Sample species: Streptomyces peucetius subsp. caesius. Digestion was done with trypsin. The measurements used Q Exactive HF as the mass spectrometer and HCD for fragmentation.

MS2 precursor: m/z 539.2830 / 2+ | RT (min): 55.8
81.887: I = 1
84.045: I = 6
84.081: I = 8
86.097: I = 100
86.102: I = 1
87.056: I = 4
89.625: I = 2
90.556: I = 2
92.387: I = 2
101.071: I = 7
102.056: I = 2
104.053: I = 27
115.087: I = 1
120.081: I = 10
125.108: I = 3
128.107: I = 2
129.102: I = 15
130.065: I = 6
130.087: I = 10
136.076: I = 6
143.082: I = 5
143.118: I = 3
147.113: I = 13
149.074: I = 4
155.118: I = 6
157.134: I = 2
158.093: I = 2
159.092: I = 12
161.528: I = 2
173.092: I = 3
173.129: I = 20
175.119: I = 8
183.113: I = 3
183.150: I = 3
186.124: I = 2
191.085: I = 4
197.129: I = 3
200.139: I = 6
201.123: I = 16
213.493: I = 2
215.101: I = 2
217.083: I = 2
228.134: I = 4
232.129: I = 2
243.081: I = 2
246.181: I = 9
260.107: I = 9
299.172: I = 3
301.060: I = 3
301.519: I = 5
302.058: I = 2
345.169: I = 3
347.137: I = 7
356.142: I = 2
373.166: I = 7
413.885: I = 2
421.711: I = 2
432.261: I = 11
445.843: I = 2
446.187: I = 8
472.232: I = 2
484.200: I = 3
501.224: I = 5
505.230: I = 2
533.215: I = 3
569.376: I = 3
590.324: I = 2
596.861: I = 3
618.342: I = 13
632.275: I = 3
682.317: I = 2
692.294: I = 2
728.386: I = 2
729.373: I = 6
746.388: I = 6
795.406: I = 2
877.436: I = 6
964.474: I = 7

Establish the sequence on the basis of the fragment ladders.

Neutral mass 1076.551 Da (precursor m/z 539.2830, 2+).

y series, C-terminal end first, starting from the mass of water plus a proton (19.018):
y1 147.113: +128.095 = K
y2 246.181: +99.068 = V
y3 432.261: +186.080 = W
y4 618.342: +186.081 = W
y6 877.436: +259.094 = tentatively C(+57.02) + V, or M + Q, order unknown
y7 964.474: +87.038 = S
Going from the last y ion to the whole peptide (MH+): 113.08 = L/I

Sequence with mass gaps: LS[259.094 Da]WWVK. Each L may be isoleucine.

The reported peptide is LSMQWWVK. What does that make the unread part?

259.094 Da is MQ, whose residues add up to 259.099.
Peptide mass: 1076.548 Da (calculated).

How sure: confident
Matched peaks:
147.113,y1 +K
246.181,y2 +V
432.261,y3 +W
618.342,y4 +W
877.436,y6 +MQ
964.474,y7 +S
201.123,b2 +LS
129.102,y1-18
130.087,y1-17
729.373,y5-17
183.113,b2-18
173.129,a2
260.107,internal MQ
345.169,internal WW-28
347.137,internal SMQ
373.166,internal WW
446.187,internal MQW
472.232,internal WWV
501.224,internal QWW
533.215,internal SMQW
84.045,imm. Q-17
84.081,imm. K-17
86.097,imm. L/I
101.071,imm. Q
104.053,imm. M
159.092,imm. W